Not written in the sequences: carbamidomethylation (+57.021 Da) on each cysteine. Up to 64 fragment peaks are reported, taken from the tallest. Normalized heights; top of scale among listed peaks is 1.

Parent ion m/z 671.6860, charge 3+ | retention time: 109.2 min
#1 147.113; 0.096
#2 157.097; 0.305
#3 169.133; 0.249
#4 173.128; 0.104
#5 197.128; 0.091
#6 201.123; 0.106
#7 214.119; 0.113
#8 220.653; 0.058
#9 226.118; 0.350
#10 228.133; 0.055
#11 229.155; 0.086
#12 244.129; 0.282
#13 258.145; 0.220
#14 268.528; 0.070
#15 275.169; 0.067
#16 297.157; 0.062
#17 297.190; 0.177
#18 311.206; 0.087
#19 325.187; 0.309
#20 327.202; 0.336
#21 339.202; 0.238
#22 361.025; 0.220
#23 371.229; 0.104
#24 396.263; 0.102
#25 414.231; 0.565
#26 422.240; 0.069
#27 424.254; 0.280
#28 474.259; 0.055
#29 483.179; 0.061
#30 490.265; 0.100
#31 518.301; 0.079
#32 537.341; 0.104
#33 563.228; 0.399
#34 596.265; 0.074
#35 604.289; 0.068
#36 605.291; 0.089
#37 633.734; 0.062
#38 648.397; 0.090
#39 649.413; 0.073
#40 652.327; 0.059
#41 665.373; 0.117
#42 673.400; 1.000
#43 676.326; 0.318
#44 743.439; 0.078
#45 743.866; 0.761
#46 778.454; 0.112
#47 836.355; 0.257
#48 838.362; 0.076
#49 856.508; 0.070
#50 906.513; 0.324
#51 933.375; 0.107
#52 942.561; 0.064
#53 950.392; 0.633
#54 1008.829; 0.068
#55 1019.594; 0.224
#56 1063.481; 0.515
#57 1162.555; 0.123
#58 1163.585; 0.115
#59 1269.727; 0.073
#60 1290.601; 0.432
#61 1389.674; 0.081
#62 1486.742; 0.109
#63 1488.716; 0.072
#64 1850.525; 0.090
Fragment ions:
y(1): 147.113
y(3): 275.169
y(5): 490.265
y(6): 605.291
y(7): 676.326
y(8): 836.355
y(9): 950.392
y(10): 1063.481
y(11): 1162.555
y(13): 1290.601
y(14): 1389.674
y(15): 1486.742
y(15)(2+): 743.866
b(1): 157.097
b(2): 244.129
b(4): 414.231
y(2)-NH3: 201.123
y(3)-NH3: 258.145
y(9)-NH3: 933.375
b(2)-H2O: 226.118
b(3)-H2O: 339.202
int. PV-CO: 169.133
int. PV: 197.128
int. IN: 228.133
int. PVGA: 325.187
int. VIN: 327.202
int. SLGL: 371.229
int. PVGAV: 424.254
int. PVGAVI: 537.341
Possible sequences:
1. [+43.0058]-ISLGLPVGAVINCADNTGAK, probability 99%
Molecular formula: C85H145N25O29S; Calculated monoisotopic mass: 2012.0361 Da; Cleavages seen: 15 of 19; Protein: Large ribosomal subunit protein uL14 (RPL23, P62829); Protein positions: 16-35; Observed mass: 2012.036 Da; Residues whose order the peaks leave open: L3-G4, G8-A9, N16-T17, G18-A19

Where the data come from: Material from Homo sapiens was analysed. Conditions of this sample: strain: NB4; material: cells; medium: RPMI-1640; method: label-free nanoLC-MS/MS, Q Exactive, Top10 HCD. The sample was digested using trypsin. Fragmentation type: HCD.